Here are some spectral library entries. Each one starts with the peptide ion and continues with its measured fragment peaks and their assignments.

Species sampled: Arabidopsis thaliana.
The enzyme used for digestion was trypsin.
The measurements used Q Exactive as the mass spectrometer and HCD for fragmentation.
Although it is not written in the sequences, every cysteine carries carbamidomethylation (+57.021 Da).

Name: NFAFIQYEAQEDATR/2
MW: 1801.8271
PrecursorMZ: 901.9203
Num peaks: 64
129.102 10
130.065 6
136.076 6 Imm-Y
173.129 3
175.086 4
175.119 13 y1
178.053 16
191.118 4 FA-CO internal
210.025 19
217.097 5
219.112 10 FA internal
228.135 3
233.165 8 FI-CO internal
234.124 32 a2
242.150 7 IQ internal
245.092 14 b2-NH3
261.160 4 FI internal
262.118 81 b2
274.119 11
276.165 4 y2
305.161 5 a3
315.143 9 b3-H2O
316.128 9 b3-NH3
333.155 100 b3
347.203 27 y3
366.180 6 FAF internal
389.218 3 FIQ internal
401.220 3
435.203 3
446.237 4
452.226 7 a4
462.227 12 y4
463.199 7 b4-NH3
475.184 3
480.225 27 b4
548.288 3
565.310 3 a5
591.271 11 y5
593.308 4 b5
596.761 3 y10-H2O++
702.305 3 y6-NH3
714.387 3
719.333 13 y6
790.367 40 y7
819.934 7
874.420 3
919.409 42 y8
961.446 3
1032.491 4
1065.467 3
1076.001 3
1082.470 82 y9
1145.554 3
1175.500 3
1176.502 3
1192.521 16 y10-H2O
1193.508 35 y10-NH3
1210.532 84 y10
1289.579 3
1306.587 3 y11-NH3
1323.616 72 y11
1333.618 3
1470.681 49 y12
1541.723 26 y13
Assignment confidence: secure, 99%

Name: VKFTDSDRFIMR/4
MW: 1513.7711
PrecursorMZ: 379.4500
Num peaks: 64
112.087 5 Imm-R-NH3
115.087 5
120.081 60 Imm-F
129.102 56
133.014 3
134.993 4
135.047 4
136.076 7
152.107 6
157.062 4
158.092 8 y1-NH3
160.043 4
166.087 3
166.966 7
167.020 100
168.102 3
168.998 4
169.049 17
175.119 28 y1
178.053 32
182.996 14
185.129 5
185.165 40
204.245 3
210.025 5
211.010 9
213.160 19
221.130 5
228.171 4 b2
231.150 4
265.154 4
289.134 6 y2-NH3
306.160 14 y2
344.961 4
344.998 5
349.224 9
353.197 5 y5-NH3++
359.165 4 SDR internal
361.710 26 y5++
363.078 5
363.166 6
366.889 3
405.212 4
419.227 15 y6++
419.723 4
454.229 4 y7-NH3++
460.896 6
462.739 72 y7++
466.903 7
472.577 4 y11+++
511.742 4 y8-NH3++
520.253 27 y8++
561.772 4 y9-H2O++
566.310 13 y4
570.776 24 y9++
604.783 4
619.317 4
635.306 9 y10-H2O++
644.311 49 y10++
649.805 3
750.346 3
794.225 3
907.441 4 y7-NH3
1022.469 4 y8-NH3
Assignment confidence: secure, 99%